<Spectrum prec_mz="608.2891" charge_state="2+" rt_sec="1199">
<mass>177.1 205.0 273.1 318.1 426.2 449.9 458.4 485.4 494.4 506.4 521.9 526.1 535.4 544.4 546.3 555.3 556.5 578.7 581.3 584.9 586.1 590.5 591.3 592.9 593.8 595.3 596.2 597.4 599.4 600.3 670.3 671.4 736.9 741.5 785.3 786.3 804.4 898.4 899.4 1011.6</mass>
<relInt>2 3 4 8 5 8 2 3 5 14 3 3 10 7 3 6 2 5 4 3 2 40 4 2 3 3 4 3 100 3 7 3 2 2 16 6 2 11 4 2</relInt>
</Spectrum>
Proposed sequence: GFLLDDEGGHR
Reliability: 99%
Modifications: none
Chemical formula: C52H78N16O18
Error: -3.6 ppm
Share of listed intensity explained: 62%
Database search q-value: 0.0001
Source protein: S-adenosyl-methyltransferase mraW-like protein, putative (Tb08.28F14.650, Q57W60)
Protein positions: 218-228
Peaks accounted for: 426.2: y4+; 555.3: y5+ +E; 670.3: y6+ +D; 785.3: y7+ +D; 898.4: y8+ +L; 449.9: y8++; 1011.6: y9+ +L; 506.4: y9++; 205.0: b2+ +GF; 318.1: b3+ +L; 546.3: b5+ +LD; 177.1: a2+; 599.4: prec-H2O++; 671.4: y6+ isotope; 786.3: y7+ isotope; 899.4: y8+ isotope

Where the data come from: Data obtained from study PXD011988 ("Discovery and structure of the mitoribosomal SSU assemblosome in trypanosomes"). Sampled organism(s): Trypanosoma brucei brucei TREU927. Enzyme: trypsin. Instrument = LTQ Orbitrap Elite. Fragment tolerance: 0.5 m/z.